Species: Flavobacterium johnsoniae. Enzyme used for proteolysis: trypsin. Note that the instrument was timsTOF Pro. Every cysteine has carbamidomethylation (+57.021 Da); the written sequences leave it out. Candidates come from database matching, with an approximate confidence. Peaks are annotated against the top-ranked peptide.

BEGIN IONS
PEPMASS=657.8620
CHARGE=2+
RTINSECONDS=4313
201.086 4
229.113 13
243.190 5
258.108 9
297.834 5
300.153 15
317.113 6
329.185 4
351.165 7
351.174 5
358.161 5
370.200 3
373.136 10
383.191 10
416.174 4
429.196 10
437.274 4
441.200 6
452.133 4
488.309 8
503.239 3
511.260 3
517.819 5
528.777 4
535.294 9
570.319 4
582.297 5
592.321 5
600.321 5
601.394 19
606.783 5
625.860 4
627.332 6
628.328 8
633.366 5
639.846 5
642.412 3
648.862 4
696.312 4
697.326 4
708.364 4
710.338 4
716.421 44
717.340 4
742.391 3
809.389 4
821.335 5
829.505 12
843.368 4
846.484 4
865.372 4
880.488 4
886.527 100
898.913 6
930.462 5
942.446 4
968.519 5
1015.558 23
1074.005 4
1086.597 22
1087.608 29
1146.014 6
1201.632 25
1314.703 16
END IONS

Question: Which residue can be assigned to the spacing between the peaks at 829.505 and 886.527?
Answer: Here the gap is 57.022, a match for glycine (G) with its residue mass of 57.021.

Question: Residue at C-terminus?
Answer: It is lysine (K).

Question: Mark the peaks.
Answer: y4 (488.309), y5 (601.394), y6 (716.421), y7 (829.505), y8 (886.527), y9 (1015.558), y10 (1086.597), y11 (1201.632), b3 (300.153), b4 (429.196), y10-NH3^2 (535.294), y11-H2O^2 (592.321), b7-H2O (696.312), prec-H2O^2 (648.862), int AE (201.086), int AEG (258.108), int DIE (358.161), int DAEG (373.136), y10 isotope (1087.608)

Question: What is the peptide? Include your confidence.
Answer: IDAEGLDIEVLK
Match confidence: 99%
Alternative assignments: none

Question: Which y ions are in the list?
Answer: y4, y5, y6, y7, y8, y9, y10 and y11.

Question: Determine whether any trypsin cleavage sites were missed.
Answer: Zero.

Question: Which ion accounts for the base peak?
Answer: m/z: 886.527 | Ion: y8 | Description: the last 8 residues (GLDIEVLK), charge 1+

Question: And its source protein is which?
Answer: Methyltransferase FkbM family (Fjoh_0324, A5FN58), residues 169 to 180.